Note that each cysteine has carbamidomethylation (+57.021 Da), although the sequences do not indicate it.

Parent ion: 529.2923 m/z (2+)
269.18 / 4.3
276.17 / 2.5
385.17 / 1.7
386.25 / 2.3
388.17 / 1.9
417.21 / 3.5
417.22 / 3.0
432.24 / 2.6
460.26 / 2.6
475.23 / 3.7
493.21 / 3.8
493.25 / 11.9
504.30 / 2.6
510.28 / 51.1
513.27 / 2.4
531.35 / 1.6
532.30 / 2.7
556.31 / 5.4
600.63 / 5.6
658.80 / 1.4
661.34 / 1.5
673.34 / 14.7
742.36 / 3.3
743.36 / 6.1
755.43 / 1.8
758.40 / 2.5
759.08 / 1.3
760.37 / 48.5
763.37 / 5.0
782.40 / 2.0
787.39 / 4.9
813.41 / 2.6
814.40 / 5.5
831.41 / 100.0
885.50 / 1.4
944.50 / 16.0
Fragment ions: 276.17 y2 +TR; 510.28 y4 +PH; 673.34 y5 +Y; 760.37 y6 +S; 831.41 y7 +A; 944.50 y8 +L; 493.25 y4-17; 742.36 y6-18
Possible peptides:
* LLASYPHTR (99%)
Modified residues: none | Molecular formula: C48H76N14O13 | Calculated monoisotopic mass: 1056.5716 Da | Precursor mass error: -1.5 ppm | Share of listed intensity explained: 74% | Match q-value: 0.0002 | Protein: Beta-1,3-N-acetylglucosaminyltransferase lunatic fringe (LFNG, Q8NES3) | Order not fixed by the main ion series: P6-H7, T8-R9

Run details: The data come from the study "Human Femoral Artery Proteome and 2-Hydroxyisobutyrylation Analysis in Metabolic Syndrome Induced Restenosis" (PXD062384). In terms of species, the sample is from Homo sapiens. The digesting enzyme was trypsin. For these measurements the instrument was timsTOF Pro. Note that fragments of known charge are reported as if singly charged.